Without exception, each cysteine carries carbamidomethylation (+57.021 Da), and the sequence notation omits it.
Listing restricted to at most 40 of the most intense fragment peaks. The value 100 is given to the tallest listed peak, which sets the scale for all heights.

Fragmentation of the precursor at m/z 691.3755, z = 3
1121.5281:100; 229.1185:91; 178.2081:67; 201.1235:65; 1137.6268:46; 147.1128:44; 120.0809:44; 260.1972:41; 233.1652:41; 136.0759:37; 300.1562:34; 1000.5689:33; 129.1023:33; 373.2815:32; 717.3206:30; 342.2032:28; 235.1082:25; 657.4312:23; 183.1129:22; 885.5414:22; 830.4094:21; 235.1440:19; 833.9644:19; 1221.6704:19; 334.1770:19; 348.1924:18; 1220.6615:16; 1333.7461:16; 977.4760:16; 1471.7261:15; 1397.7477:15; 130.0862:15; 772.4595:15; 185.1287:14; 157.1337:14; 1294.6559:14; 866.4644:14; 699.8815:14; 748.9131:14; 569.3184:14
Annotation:
ion	m/z
y1	147.1128
y2	260.1972
y3	373.2815
y6	657.4312
y7	772.4595
y8	885.5414
y9	1000.5689
y10	1137.6268
y10²⁺	569.3184
y12	1397.7477
y13²⁺	748.9131
b2	229.1185
b3	342.2032
y1-H2O	129.1023
y1-NH3	130.0862
y11-CH4SO	1220.6615
y12-CH4SO	1333.7461
a2	201.1235
internal LA-CO	157.1337
internal LA	185.1287
internal AY	235.1082
internal DLA	300.1562
internal AYV	334.1770
internal LAY	348.1924
Imm-Y	136.0759
y11-CH4SO 13C	1221.6704
Matches:
1. IDLAYVLM[Oxidation]HDLDNGILIK, 0.99
PTMs: oxidation on M8
Chemical formula: C94H154N22O28S
Residues the ladder does not order: I1-D2, A4-Y5, L7-M8, N13-I15

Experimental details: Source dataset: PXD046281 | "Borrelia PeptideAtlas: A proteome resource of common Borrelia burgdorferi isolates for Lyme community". Biological source: Borreliella burgdorferi. Recorded for this sample: run type: fraction series; strain: B31-5A4; extract: total proteome, high pH reversed-phase fractionation; fraction: fraction 10.